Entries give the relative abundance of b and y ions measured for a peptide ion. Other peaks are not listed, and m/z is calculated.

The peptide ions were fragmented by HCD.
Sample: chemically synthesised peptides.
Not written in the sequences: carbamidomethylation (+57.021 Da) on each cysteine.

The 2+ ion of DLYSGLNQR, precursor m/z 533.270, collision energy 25
mz:175.119; int:4; ion:y1
mz:229.118; int:63; ion:b2
mz:303.178; int:4; ion:y2
mz:337.683; int:2; ion:y6(2+)
mz:392.182; int:20; ion:b3
mz:417.220; int:18; ion:y3
mz:419.214; int:61; ion:y7(2+)
mz:475.756; int:2; ion:y8(2+)
mz:479.214; int:7; ion:b4
mz:530.305; int:9; ion:y4
mz:536.235; int:1; ion:b5
mz:587.326; int:51; ion:y5
mz:649.319; int:2; ion:b6
mz:674.358; int:100; ion:y6
mz:837.421; int:60; ion:y7

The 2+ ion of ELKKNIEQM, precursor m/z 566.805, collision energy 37
mz:150.058; int:100; ion:y1
mz:243.134; int:20; ion:b2
mz:278.117; int:50; ion:y2
mz:371.229; int:16; ion:b3
mz:492.280; int:16; ion:b8(2+)
mz:502.284; int:14; ion:y8(2+)
mz:613.367; int:64; ion:b5
mz:762.381; int:18; ion:y6
mz:855.493; int:36; ion:b7
mz:890.476; int:34; ion:y7

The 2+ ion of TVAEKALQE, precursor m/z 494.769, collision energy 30
mz:148.060; int:23; ion:y1
mz:201.123; int:60; ion:b2
mz:272.160; int:5; ion:b3
mz:276.119; int:7; ion:y2
mz:389.203; int:2; ion:y3
mz:460.240; int:3; ion:y4
mz:588.335; int:12; ion:y5
mz:600.335; int:5; ion:b6
mz:713.419; int:4; ion:b7
mz:717.378; int:11; ion:y6
mz:788.415; int:100; ion:y7
mz:841.478; int:3; ion:b8
mz:887.483; int:2; ion:y8

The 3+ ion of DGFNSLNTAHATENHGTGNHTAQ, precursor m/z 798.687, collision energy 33
mz:147.076; int:100; ion:y1
mz:173.056; int:25; ion:b2
mz:218.114; int:40; ion:y2
mz:319.161; int:6; ion:y3
mz:320.124; int:62; ion:b3
mz:434.167; int:22; ion:b4
mz:456.220; int:27; ion:y4
mz:461.710; int:9; ion:y9(2+)
mz:518.731; int:4; ion:y10(2+)
mz:521.199; int:31; ion:b5
mz:564.757; int:4; ion:b11(2+)
mz:570.263; int:11; ion:y5
mz:583.253; int:5; ion:y11(2+)
mz:615.281; int:4; ion:b12(2+)
mz:627.284; int:13; ion:y6
mz:633.777; int:7; ion:y12(2+)
mz:634.283; int:12; ion:b6
mz:669.295; int:16; ion:y13(2+)
mz:728.332; int:13; ion:y7
mz:737.825; int:35; ion:y14(2+)
mz:773.343; int:22; ion:y15(2+)
mz:785.354; int:49; ion:y8
mz:805.353; int:4; ion:b15(2+)
mz:823.867; int:20; ion:y16(2+)
mz:880.888; int:32; ion:y17(2+)
mz:884.388; int:4; ion:b17(2+)
mz:912.898; int:5; ion:b18(2+)
mz:920.411; int:15; ion:b9
mz:922.413; int:13; ion:y9
mz:937.430; int:18; ion:y18(2+)
mz:969.920; int:7; ion:b19(2+)
mz:980.946; int:30; ion:y19(2+)
mz:1036.455; int:8; ion:y10
mz:1037.968; int:16; ion:y20(2+)
mz:1038.449; int:22; ion:b20(2+)
mz:1057.470; int:5; ion:b10
mz:1128.507; int:5; ion:b11
mz:1165.498; int:6; ion:y11
mz:1266.546; int:11; ion:y12
mz:1337.583; int:12; ion:y13

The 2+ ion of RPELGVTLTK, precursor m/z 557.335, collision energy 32
mz:147.113; int:62; ion:y1
mz:248.160; int:100; ion:y2
mz:254.161; int:6; ion:b2
mz:361.245; int:12; ion:y3
mz:377.216; int:19; ion:b7(2+)
mz:383.204; int:6; ion:b3
mz:462.292; int:12; ion:y4
mz:484.282; int:19; ion:b9(2+)
mz:553.309; int:12; ion:b5
mz:652.378; int:31; ion:b6
mz:753.425; int:69; ion:b7
mz:866.509; int:62; ion:b8
mz:957.562; int:6; ion:y9
mz:967.557; int:31; ion:b9